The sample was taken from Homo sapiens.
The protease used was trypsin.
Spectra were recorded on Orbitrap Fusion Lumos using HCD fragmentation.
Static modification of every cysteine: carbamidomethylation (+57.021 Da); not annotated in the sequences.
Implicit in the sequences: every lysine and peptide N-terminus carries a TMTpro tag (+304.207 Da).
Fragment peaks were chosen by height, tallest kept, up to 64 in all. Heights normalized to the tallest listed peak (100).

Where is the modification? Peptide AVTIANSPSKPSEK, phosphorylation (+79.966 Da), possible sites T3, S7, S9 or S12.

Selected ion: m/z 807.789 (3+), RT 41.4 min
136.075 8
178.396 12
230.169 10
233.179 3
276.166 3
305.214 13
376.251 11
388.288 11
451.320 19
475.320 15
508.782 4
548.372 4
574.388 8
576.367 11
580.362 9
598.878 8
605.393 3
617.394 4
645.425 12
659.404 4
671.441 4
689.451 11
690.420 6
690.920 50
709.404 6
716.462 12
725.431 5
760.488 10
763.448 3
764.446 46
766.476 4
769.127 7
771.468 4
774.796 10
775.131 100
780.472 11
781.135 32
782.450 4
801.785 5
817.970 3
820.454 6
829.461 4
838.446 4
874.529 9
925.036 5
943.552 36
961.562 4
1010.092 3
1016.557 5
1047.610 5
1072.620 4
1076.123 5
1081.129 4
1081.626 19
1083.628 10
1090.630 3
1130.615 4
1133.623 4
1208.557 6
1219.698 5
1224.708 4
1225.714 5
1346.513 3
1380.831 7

The fragment evidence, y7²⁺ at 690.920 and y7 at 1380.831, agrees with S7 but not with S9. Judged by b3 at 576.367, b4 at 689.451 and b5 at 760.488, the fit is to S7 and not to T3. What is seen for y5²⁺ at 598.878, y7²⁺ at 690.920 and y4 at 764.446 fits S7 and does not fit S12. Assigned site S7: AVTIANS[+79.9663]PSKPSEK.

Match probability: 99%
Assigned peaks: 451.320 [y1], 580.362 [y2], 764.446 [y4], 598.878 [y5²⁺], 1380.831 [y7], 690.920 [y7²⁺], 376.251 [b1], 475.320 [b2], 576.367 [b3], 689.451 [b4], 760.488 [b5], 874.529 [b6], 829.461 [b10²⁺], 725.431 [y8-H3PO4²⁺], 782.450 [y9-H3PO4²⁺], 817.970 [y10-H3PO4²⁺], 925.036 [y12-H3PO4²⁺], 671.441 [b4-H2O], 943.552 [b7-H3PO4], 780.472 [b10-H3PO4²⁺], 820.454 [b10-H2O²⁺], 548.372 [a3], 775.131 [precursor-H3PO4³⁺], 801.785 [precursor-H2O³⁺], 617.394 [internal-PSK], 305.214 [whole tag]